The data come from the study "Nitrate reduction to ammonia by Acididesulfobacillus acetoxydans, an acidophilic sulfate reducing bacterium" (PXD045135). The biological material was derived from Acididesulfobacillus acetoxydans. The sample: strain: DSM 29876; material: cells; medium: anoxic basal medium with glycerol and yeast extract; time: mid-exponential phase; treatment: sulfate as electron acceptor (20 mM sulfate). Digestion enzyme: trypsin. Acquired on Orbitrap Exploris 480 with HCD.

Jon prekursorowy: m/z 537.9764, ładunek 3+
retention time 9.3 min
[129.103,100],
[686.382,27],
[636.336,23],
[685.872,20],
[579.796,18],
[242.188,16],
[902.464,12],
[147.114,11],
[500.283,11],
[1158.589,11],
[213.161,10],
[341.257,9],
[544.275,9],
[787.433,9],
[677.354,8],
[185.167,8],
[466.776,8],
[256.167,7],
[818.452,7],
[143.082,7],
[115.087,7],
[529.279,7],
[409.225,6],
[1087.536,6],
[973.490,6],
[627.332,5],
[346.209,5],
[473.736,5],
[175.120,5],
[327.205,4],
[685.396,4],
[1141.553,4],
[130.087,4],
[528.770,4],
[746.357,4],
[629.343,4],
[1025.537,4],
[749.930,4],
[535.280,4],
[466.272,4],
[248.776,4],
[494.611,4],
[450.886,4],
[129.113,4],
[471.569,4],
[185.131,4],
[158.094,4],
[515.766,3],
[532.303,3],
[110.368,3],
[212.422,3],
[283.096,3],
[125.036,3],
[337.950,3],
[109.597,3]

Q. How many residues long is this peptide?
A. The peptide has 15 residues.

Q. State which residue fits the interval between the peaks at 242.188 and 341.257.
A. Subtraction gives 99.069, which matches the residue mass of valine (V) (99.068).

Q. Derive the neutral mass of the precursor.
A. The calculation (m/z − 1.00728) × 3 returns 1610.907 Da.

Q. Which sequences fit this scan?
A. LKVLANADTPKDAQK
How sure: 99%

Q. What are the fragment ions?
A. 129.103 [y1-H2O]; 130.087 [y1-NH3]; 147.114 [y1]; 185.131 [internal LA]; 185.167 [internal VL-CO]; 213.161 [internal VL]; 242.188 [b2]; 327.205 [internal TPK]; 341.257 [b3]; 346.209 [y3]; 500.283 [y14+++]; 532.303 [prec-NH3+++]; 535.280 [y10-H2O++]; 544.275 [y10++]; 579.796 [y11++]; 627.332 [y12-H2O++]; 636.336 [y12++]; 677.354 [y13-NH3++]; 685.872 [y13++]; 686.382 [y6]; 749.930 [y14++]; 787.433 [y7]; 902.464 [y8]; 973.490 [y9]; 1087.536 [y10]; 1141.553 [y11-NH3]; 1158.589 [y11]